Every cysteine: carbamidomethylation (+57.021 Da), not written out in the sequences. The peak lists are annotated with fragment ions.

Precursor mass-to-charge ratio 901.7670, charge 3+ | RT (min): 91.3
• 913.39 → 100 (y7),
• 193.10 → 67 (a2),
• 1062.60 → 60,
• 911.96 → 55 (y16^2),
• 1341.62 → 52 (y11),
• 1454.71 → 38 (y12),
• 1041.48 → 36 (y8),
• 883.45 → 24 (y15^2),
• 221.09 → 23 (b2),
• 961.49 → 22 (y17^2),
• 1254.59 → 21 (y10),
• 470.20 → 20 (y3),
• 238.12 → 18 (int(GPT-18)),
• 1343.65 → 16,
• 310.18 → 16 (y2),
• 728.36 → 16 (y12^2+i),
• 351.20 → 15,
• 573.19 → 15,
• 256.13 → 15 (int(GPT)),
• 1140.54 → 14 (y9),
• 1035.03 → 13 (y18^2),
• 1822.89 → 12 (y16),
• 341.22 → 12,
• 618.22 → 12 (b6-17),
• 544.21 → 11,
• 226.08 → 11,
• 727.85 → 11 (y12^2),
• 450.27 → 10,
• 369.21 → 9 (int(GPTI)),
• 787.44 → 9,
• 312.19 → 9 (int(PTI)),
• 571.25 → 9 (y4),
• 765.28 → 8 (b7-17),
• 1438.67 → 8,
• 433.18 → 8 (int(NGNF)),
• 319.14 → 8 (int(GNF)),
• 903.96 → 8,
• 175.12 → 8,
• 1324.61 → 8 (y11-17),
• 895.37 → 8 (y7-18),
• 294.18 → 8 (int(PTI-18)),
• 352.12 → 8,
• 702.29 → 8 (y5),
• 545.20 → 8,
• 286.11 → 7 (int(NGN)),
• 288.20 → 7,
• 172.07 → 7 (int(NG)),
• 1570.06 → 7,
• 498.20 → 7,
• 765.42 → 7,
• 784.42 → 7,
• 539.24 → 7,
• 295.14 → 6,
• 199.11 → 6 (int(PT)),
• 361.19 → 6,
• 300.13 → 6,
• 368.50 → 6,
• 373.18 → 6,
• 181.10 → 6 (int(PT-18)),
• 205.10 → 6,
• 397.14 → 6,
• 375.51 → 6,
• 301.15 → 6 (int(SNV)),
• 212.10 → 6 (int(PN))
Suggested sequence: GYENGNFVGPTIISNVKPNMTCYK (99%)
Modified residues: only the fixed ones
Molecular formula: C119H183N31O37S2
Calculated monoisotopic mass: 2702.2833 Da
Error: -1.5 ppm
Protein: Methylmalonate-semialdehyde/malonate-semialdehyde dehydrogenase [acylating], mitochondrial (ALDH6A1, Q02252)
Location: 392-415
Taxon: Homo sapiens
Neutral mass: 2702.279 Da

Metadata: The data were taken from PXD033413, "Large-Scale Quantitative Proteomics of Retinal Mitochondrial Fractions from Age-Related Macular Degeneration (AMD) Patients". Source organism: Homo sapiens. The protein sample was treated with trypsin for digestion. Spectrometer: Orbitrap Fusion Lumos.